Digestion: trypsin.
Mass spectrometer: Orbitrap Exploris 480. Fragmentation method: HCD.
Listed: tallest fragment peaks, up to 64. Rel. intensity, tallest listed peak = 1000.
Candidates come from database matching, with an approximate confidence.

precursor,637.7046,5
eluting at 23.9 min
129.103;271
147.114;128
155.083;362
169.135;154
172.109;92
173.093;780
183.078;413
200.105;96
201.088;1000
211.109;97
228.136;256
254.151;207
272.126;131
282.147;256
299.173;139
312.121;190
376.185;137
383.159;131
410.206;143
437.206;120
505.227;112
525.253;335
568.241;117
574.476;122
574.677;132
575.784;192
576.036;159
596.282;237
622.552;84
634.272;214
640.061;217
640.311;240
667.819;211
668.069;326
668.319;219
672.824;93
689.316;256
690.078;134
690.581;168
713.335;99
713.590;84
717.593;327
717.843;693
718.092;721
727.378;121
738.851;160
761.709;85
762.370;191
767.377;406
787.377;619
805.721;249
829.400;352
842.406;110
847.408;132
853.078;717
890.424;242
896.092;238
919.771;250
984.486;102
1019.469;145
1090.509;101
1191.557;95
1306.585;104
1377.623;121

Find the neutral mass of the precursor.
Take the m/z, subtract 1.00728, multiply what remains by 5, and you get 3183.487 Da.

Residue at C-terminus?
Lysine, i.e. K.

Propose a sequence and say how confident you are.
EAVQAEAADTRPEDKPVADTAEQKEEGGDK (prob. 0.99)

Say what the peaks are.
y1 (147.114); y4 (376.185); y5 (505.227); y6 (634.272); y7 (762.370); y8 (890.424); y9 (1019.469); y10 (1090.509); y11 (1191.557); y11²⁺ (596.282); y12 (1306.585); y13 (1377.623); y13²⁺ (689.316); y14²⁺ (738.851); y15²⁺ (787.377); y15³⁺ (525.253); y21³⁺ (767.377); y22³⁺ (805.721); y23³⁺ (829.400); y24³⁺ (853.078); y25³⁺ (896.092); y26³⁺ (919.771); b2 (201.088); y1-H2O (129.103); y8-NH3²⁺ (437.206); b2-H2O (183.078); b3-H2O (282.147); b4-H2O (410.206); a2 (173.093); int(QA-CO) (172.109); int(QA) (200.105); int(VQ) (228.136); int(AEA) (272.126); int(AVQ) (299.173)